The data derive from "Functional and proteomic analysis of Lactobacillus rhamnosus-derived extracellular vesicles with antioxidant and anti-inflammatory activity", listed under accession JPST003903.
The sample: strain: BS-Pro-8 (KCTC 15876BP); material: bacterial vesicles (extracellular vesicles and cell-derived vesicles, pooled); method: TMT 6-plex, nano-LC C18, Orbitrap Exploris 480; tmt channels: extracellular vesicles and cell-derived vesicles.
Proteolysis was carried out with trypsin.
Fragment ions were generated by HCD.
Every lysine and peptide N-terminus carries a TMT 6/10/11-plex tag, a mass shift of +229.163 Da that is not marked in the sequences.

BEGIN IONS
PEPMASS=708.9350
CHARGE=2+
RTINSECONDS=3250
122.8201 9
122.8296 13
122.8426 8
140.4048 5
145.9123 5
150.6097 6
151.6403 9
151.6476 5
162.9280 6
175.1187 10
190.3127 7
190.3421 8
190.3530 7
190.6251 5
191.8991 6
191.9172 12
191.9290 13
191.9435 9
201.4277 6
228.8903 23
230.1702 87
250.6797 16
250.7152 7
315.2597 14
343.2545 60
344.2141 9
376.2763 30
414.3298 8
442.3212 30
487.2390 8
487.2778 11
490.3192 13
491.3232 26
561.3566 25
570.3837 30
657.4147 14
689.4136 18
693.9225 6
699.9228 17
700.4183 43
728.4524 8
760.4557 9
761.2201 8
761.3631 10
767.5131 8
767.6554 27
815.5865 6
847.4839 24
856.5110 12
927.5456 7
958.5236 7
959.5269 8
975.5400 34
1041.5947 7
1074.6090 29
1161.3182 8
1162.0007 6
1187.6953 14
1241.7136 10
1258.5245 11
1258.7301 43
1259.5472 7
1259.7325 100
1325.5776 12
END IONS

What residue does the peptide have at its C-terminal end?
Lysine (K).

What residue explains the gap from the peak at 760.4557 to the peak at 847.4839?
Delta = 87.0282; match: serine (S) (residue mass 87.0320).

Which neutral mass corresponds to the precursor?
M = (m/z − 1.00728) × 2 = 1415.855 Da.

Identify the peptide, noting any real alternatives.
LVQSAQANK
Estimated probability: 0.99

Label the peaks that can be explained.
230.1702: cleaved tag | 343.2545: b1 | 700.4183: prec-NH3++ | 975.5400: y7 | 570.3837: b3 | 442.3212: b2 | 376.2763: y1 | 1074.6090: y8 | 561.3566: y3 | 847.4839: y6 | 689.4136: y4 | 699.9228: prec-H2O++ | 657.4147: b4 | 315.2597: a1 | 490.3192: y2 | 856.5110: b6 | 760.4557: y5 | 959.5269: y7-NH3 isotope | 728.4524: b5 | 414.3298: a2 | 1041.5947: b8 | 927.5456: b7 | 958.5236: y7-NH3

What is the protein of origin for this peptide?
P-type Cu(+) transporter (BWR10_08535, A0AAX0K2A6), residues 334 to 342; it is shared, with other genes numbering 3.

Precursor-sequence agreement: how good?
Expected m/z 708.9324; deviation +3.7 ppm.

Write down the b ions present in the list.
b1, b2, b3, b4, b5, b6, b7 and b8.

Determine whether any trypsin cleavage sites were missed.
Missed cleavages: none.